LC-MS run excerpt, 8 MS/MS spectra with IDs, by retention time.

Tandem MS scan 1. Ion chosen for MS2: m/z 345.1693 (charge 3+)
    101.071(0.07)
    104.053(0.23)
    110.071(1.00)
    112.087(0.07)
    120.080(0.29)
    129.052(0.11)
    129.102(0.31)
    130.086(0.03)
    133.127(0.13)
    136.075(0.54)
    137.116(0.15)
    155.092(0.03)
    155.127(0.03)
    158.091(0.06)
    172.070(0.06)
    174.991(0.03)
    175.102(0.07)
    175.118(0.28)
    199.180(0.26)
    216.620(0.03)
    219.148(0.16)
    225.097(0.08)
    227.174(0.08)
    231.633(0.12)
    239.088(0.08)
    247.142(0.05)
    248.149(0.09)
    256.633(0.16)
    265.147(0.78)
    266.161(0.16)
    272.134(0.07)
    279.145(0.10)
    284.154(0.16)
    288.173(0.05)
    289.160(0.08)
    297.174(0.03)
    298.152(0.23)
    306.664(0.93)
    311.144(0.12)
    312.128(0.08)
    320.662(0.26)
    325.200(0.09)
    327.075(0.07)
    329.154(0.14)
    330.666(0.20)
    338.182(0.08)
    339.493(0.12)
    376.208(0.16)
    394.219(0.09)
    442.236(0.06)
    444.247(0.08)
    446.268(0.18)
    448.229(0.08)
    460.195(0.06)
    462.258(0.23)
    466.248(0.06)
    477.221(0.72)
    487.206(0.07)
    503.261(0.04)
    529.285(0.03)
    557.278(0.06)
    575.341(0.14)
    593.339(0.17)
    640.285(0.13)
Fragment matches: Imm-Q = 101.071, Imm-M = 104.053, Imm-H = 110.071, Imm-R-NH3 = 112.087, Imm-Y = 136.075, y1-NH3 = 158.091, y1 = 175.118, b2-H2O = 248.149, b2 = 266.161, y2-NH3 = 272.134, b4^2 = 279.145, y2 = 289.160, y3-NH3 = 329.154, precursor-NH3^3 = 339.493, b3-H2O = 376.208, b3 = 394.219, y4-NH3 = 460.195, y4 = 477.221, a4 = 529.285, b4 = 557.278, y5 = 640.285
Proposed peptides:
1. HKQYMGNR: 98%
Mods: none
Chemical formula: C43H68N16O12S
Backbone bonds with an ion: 5 of 7
Residues whose order the peaks leave open: H1-K2, M5-G6

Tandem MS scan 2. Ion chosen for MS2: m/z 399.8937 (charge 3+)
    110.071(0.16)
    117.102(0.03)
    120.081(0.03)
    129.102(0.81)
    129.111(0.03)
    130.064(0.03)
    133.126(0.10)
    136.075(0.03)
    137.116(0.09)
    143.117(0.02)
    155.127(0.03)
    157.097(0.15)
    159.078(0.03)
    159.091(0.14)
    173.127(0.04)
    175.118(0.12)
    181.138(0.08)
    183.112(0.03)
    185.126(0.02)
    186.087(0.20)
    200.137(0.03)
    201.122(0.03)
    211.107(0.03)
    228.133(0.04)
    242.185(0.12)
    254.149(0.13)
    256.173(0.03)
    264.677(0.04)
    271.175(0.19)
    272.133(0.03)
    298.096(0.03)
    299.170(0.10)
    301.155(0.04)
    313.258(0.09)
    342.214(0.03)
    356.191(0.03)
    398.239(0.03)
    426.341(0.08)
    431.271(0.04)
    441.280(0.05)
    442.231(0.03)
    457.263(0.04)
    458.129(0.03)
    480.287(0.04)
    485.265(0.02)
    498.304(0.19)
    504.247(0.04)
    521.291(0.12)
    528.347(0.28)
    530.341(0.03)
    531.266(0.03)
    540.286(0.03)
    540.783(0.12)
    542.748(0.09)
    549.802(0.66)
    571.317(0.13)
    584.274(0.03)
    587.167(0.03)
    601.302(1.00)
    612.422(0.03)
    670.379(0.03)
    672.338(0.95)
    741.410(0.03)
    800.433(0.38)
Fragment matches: a2 = 129.102, Imm-R = 129.111, b2 = 157.097, y1 = 175.118, internal AL = 185.126, internal GGA = 186.087, internal KA = 200.137, internal LK = 242.185, y2-NH3 = 272.133, internal GGAL = 299.170, y5^2 = 301.155, b5 = 398.239, y8^2 = 457.263, y4 = 504.247, y10^2 = 521.291, y11^2 = 549.802, y5-NH3 = 584.274, y5 = 601.302, y6 = 672.338, y7 = 800.433
Proposed peptides:
1. VGGALKAPSQNR: 99%
Mods: none
Chemical formula: C50H88N18O16
Backbone bonds with an ion: 8 of 11
Residues whose order the peaks leave open: G3-A4, S9-N11

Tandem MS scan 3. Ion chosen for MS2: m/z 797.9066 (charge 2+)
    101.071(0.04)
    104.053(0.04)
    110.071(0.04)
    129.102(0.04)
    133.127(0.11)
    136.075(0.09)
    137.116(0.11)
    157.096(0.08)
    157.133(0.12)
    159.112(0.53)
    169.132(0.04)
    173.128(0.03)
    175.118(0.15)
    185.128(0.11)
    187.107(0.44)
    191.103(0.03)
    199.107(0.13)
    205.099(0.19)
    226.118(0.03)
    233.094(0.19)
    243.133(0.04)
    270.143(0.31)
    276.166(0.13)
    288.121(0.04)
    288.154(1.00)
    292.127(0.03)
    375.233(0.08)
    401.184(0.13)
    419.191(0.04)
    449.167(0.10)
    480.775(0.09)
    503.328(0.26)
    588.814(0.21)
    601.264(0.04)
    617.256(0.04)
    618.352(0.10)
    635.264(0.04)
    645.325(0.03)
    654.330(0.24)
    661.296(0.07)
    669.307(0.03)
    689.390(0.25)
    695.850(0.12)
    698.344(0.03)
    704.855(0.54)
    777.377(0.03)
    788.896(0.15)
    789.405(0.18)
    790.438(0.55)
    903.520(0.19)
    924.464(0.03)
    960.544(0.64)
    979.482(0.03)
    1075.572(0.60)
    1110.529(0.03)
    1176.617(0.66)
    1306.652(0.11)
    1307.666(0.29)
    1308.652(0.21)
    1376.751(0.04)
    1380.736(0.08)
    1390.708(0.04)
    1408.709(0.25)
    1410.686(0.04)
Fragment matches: Imm-M = 104.053, a2 = 159.112, y1 = 175.118, b2 = 187.107, internal TM-CO = 205.099, internal TM = 233.094, b3-H2O = 270.143, y2 = 276.166, b3 = 288.154, y3 = 375.233, b4-H2O = 401.184, b4 = 419.191, internal TMTD = 449.167, y9^2 = 480.775, y4 = 503.328, y11^2 = 588.814, b6-H2O = 617.256, y5 = 618.352, b6 = 635.264, y12-H2O^2 = 645.325, y12^2 = 654.330, y6 = 689.390, y13-H2O^2 = 695.850, y13^2 = 704.855, precursor-H2O^2 = 788.896, precursor-H2O^2 M+1 = 789.405, y7 = 790.438, y8 = 903.520, y9 = 960.544, y10 = 1075.572, y11 = 1176.617, y12 = 1307.666, y13-H2O = 1390.708, y13 = 1408.709
Proposed peptides:
1. SVTMTDGLTADKVTR: 99%
Mods: none
Chemical formula: C65H115N19O25S
Backbone bonds with an ion: 13 of 14
Residues whose order the peaks leave open: S1-V2

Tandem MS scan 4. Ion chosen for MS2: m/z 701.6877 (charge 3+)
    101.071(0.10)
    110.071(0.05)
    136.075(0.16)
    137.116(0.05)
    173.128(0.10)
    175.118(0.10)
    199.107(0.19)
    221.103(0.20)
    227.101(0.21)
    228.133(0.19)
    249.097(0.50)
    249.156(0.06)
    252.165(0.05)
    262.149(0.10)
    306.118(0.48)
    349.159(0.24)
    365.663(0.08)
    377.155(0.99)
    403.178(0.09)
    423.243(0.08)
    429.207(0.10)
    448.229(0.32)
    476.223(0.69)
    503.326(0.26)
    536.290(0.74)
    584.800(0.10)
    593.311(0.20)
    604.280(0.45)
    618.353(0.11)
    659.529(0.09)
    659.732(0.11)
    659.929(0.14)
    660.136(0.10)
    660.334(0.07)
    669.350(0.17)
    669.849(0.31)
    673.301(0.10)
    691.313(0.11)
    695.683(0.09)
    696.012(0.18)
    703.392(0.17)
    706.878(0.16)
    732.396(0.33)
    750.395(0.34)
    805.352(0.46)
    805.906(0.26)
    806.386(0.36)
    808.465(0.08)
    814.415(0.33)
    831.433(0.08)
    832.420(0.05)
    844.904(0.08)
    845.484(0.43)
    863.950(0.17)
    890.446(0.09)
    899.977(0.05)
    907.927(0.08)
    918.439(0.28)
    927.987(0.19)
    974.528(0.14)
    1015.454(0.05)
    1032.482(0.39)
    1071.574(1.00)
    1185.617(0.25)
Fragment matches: Imm-Q = 101.071, Imm-H = 110.071, y1 = 175.118, internal PE-CO = 199.107, a2 = 221.103, internal PE = 227.101, internal VQ = 228.133, b2 = 249.097, y4^2 = 252.165, y2 = 262.149, b3 = 306.118, a4 = 349.159, b8-H2O^2 = 365.663, b4 = 377.155, b9^2 = 403.178, y7^2 = 423.243, a5 = 448.229, b5 = 476.223, y4 = 503.326, y9^2 = 536.290, y10-NH3^2 = 584.800, y10^2 = 593.311, b6 = 604.280, y5 = 618.353, y12-H2O^2 = 669.350, y12-NH3^2 = 669.849, b7-H2O = 673.301, b7 = 691.313, precursor-H2O^3 = 695.683, precursor-NH3^3 = 696.012, y13^2 = 706.878, y6 = 732.396, y14^2 = 750.395, b9 = 805.352, y15-NH3^2 = 805.906, y15^2 = 814.415, y7 = 845.484, y16^2 = 863.950, a10 = 890.446, b10 = 918.439, y18^2 = 927.987, y8 = 974.528, b11-NH3 = 1015.454, b11 = 1032.482, y9 = 1071.574, y10 = 1185.617
Proposed peptides:
1. [-17.0265]-QHGAVQSGGLNPELNDKLSR: 99%
Mods: cyclisation to pyroglutamate on the N-terminus
Chemical formula: C88H143N29O31
Backbone bonds with an ion: 16 of 19
Residues whose order the peaks leave open: Q1-H2, K17-L18

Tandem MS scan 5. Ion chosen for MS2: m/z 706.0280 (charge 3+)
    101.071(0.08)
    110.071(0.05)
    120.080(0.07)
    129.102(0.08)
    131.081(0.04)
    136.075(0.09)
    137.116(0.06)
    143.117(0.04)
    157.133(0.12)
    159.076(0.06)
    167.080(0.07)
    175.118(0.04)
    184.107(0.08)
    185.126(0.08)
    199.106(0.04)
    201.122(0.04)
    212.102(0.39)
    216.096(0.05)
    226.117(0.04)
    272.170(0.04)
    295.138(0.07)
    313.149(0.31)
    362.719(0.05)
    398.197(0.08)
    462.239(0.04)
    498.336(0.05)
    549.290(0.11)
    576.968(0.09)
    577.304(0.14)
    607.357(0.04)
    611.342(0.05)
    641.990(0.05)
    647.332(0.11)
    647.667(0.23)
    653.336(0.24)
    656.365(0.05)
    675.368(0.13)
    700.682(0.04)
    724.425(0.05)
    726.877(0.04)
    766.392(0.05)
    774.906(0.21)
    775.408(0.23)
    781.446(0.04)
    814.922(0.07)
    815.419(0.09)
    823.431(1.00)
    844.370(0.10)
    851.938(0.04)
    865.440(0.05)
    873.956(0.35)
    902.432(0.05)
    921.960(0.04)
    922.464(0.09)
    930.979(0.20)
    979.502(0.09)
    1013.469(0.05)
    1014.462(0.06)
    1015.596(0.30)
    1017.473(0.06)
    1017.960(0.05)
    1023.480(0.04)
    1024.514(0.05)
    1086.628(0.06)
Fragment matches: a2 = 131.081, b2 = 159.076, y1 = 175.118, y2 = 272.170, internal PNT-H2O = 295.138, internal PNT = 313.149, y6^2 = 362.719, y4 = 498.336, y18^3 = 653.336, y6 = 724.425, y14-NH3^2 = 766.392, y14^2 = 774.906, y14^2 M+1 = 775.408, y7 = 781.446, y15-NH3^2 = 814.922, y15-NH3^2 M+1 = 815.419, y15^2 = 823.431, y16-NH3^2 = 865.440, y16^2 = 873.956, y17-NH3^2 = 922.464, y17^2 = 930.979, y18^2 = 979.502
Proposed peptides:
1. ASPNTPPGRVDENGPELLPR: 99%
Mods: none
Chemical formula: C90H146N28O31
Backbone bonds with an ion: 10 of 19
Residues whose order the peaks leave open: A1-S2, P7-N13, P15-E16

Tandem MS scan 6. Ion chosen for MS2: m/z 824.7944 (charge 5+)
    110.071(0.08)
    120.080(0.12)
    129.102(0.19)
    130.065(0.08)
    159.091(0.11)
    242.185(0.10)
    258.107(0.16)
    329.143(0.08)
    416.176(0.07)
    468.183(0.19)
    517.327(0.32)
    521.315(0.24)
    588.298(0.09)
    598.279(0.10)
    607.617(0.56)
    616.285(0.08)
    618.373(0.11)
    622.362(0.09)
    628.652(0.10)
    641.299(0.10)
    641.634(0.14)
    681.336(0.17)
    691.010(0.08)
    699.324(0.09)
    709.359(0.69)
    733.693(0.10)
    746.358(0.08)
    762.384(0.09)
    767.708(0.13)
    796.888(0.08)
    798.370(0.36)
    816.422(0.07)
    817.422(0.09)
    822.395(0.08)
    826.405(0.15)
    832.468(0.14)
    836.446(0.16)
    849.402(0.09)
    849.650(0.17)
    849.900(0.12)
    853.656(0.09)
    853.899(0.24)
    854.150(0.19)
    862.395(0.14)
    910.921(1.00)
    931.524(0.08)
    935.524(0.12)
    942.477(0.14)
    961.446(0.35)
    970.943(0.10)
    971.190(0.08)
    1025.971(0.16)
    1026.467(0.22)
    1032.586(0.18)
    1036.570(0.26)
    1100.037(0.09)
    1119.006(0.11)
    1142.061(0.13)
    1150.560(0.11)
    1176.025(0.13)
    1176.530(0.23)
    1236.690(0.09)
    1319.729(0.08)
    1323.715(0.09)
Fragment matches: Imm-H = 110.071, Imm-F = 120.080, Imm-W = 159.091, b2 = 242.185, internal EQ = 258.107, internal HSQD = 468.183, y16^3 = 607.617, b17^3 = 628.652, y17^3 = 641.299, y17^3 M+1 = 641.634, b6 = 709.359, b19^3 = 733.693, y6 = 762.384, y14^2 = 798.370, y15^2 = 862.395, y16^2 = 910.921, b17^2 = 942.477, y17^2 = 961.446, y18^2 = 1025.971, y18^2 M+1 = 1026.467, b19^2 = 1100.037, y19^2 = 1119.006, b20^2 = 1150.560, y20^2 = 1176.025, y20^2 M+1 = 1176.530
Proposed peptides:
1. LKHSQDPGTHVVSHFVNWETPQGC[+57.0215]GLGFQNSEQSRR: 90%
Mods: carbamidomethylation on C24
Chemical formula: C177H267N57O56S
Backbone bonds with an ion: 10 of 35
Residues whose order the peaks leave open: L1-K2, H3-D6, P7-V16, G23-N30, S31-R36

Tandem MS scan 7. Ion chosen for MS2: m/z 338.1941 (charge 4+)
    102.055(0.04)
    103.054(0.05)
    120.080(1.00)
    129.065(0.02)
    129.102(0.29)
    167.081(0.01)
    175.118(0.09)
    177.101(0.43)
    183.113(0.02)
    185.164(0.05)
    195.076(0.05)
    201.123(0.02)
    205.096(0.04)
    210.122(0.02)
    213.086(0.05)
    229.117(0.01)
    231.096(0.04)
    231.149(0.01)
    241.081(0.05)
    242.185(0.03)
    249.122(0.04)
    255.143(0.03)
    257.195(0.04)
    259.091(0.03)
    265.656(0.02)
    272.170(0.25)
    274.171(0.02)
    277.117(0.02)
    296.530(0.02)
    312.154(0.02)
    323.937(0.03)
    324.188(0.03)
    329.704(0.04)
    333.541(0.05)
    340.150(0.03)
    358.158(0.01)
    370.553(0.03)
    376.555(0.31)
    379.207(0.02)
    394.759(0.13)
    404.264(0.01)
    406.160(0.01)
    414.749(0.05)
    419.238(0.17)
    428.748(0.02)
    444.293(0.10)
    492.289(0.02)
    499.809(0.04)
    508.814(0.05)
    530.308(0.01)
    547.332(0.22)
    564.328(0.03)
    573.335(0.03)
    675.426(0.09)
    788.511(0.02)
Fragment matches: Imm-E = 102.055, Imm-F = 120.080, y1 = 175.118, a2 = 177.101, y4^3 = 183.113, internal EV-CO = 201.123, b2 = 205.096, y3^2 = 210.122, internal EV = 229.117, internal EE-CO = 231.096, internal EE-H2O = 241.081, internal IK = 242.185, internal FE-CO = 249.122, y2-NH3 = 255.143, internal KK = 257.195, internal EE = 259.091, y4-NH3^2 = 265.656, y2 = 272.170, y4^2 = 274.171, internal FE = 277.117, y7^3 = 296.530, y10^4 = 323.937, y10^4 M+1 = 324.188, y5-NH3^2 = 329.704, internal EEV-H2O = 340.150, internal EEV = 358.158, y6^2 = 394.759, internal KKF = 404.264, internal FEE = 406.160, y3 = 419.238, y7^2 = 444.293, y8-H2O^2 = 499.809, y8^2 = 508.814, y4-NH3 = 530.308, y4 = 547.332, y9-H2O^2 = 564.328, y9^2 = 573.335, y5 = 675.426, y6 = 788.511
Proposed peptides:
1. GFEEVIKKFPR: 99%
Mods: none
Chemical formula: C64H100N16O16
Backbone bonds with an ion: 10 of 10
Residues whose order the peaks leave open: none

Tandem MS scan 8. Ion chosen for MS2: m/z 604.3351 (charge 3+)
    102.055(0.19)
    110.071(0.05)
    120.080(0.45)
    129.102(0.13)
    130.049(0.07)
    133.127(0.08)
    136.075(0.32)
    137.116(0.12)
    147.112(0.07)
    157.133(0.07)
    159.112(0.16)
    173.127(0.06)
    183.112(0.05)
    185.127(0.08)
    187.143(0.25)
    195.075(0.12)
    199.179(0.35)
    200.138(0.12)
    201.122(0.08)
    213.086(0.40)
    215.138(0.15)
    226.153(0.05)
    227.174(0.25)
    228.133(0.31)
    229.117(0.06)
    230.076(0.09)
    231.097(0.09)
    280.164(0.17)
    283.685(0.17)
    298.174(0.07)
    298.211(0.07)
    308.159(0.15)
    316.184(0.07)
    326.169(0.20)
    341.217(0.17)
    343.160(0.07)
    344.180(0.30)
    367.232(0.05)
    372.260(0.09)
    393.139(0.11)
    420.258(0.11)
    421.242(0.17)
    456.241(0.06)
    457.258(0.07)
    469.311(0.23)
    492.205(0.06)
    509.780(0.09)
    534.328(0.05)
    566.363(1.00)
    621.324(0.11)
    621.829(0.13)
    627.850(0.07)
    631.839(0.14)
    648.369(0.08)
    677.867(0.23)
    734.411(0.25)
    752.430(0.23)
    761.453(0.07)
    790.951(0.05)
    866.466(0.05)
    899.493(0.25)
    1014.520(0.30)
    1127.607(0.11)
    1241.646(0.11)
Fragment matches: a1 = 102.055, Imm-F = 120.080, y1-H2O = 129.102, b1 = 130.049, y1 = 147.112, internal TL-CO = 187.143, internal LL-CO = 199.179, internal LN-CO = 200.138, internal LD-CO = 201.122, b2-H2O = 213.086, internal TL = 215.138, internal PK = 226.153, internal LL = 227.174, internal LN = 228.133, internal LD = 229.117, b2 = 231.097, y5^2 = 283.685, a3 = 316.184, b3-H2O = 326.169, internal LLN = 341.217, internal NLD = 343.160, b3 = 344.180, y3 = 372.260, internal PPPK = 420.258, internal LNLD = 456.241, b4 = 457.258, y4 = 469.311, y5 = 566.363, y11^2 = 621.324, y11^2 M+1 = 621.829, y12^2 = 677.867, y13^2 = 734.411, y7 = 752.430, y14^2 = 790.951, y8 = 899.493, y9 = 1014.520, y10 = 1127.607, y11 = 1241.646
Proposed peptides:
1. [+42.0106]-STLLLNLDFGEPPPKK: 99%
Mods: acetylation on the N-terminus
Chemical formula: C84H135N19O25
Backbone bonds with an ion: 13 of 15
Residues whose order the peaks leave open: G10-E11, P14-K15

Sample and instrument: Organism of origin: Homo sapiens. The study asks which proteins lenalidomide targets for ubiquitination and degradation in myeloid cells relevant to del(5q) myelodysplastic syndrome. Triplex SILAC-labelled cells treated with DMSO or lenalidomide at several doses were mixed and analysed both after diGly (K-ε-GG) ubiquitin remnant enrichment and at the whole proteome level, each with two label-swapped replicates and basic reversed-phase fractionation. The digest was prepared with trypsin. Acquired with HCD fragmentation.